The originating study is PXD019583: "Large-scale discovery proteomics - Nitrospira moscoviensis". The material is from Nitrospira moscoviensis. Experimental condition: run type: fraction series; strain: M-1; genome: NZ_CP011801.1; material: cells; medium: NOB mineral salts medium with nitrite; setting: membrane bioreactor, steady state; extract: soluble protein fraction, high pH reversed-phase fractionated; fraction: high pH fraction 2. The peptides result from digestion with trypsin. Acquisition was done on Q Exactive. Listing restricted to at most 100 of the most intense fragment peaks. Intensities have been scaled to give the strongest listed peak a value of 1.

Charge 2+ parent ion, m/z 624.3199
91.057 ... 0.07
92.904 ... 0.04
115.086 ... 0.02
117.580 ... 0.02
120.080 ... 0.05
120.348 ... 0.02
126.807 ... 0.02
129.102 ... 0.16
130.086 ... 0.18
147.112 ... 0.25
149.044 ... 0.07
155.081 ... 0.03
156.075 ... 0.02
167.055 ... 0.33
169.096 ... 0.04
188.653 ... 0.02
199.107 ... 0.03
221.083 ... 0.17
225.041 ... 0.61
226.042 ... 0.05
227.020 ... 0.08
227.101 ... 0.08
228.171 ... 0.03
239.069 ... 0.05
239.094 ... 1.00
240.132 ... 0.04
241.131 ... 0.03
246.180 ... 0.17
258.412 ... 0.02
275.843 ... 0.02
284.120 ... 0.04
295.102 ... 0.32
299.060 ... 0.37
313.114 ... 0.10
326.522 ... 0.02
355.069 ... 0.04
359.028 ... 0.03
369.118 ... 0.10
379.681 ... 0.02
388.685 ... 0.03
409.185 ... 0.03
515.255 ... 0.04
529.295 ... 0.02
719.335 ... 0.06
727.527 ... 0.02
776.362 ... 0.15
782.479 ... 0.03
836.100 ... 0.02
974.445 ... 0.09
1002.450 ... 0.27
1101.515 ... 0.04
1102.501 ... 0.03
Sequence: TRQEGFGPEVK
ID confidence: very high, 99%
Elemental formula: C54H86N16O18; Mass error: -4.3 ppm; Share of listed intensity explained: 27%; Protein: Glutamyl-tRNA(Gln) amidotransferase subunit A (gatA, A0A0K2GG32); Protein positions: 347-357; Measured neutral mass: 1246.625 Da; Stretches of unproven order: T1-E4, G5-F6, P8-E9
Peak labels: 120.080: imm. F | 129.102: y1-H2O | 130.086: y1-NH3 | 147.112: y1 | 228.171: y2-H2O | 241.131: b2-NH3 | 246.180: y2 | 284.120: int(GPE) | 379.681: b7-H2O 2+ | 388.685: b7 2+ | 515.255: b4 | 529.295: y5 | 719.335: b6 | 776.362: b7 | 1002.450: b9 | 1101.515: b10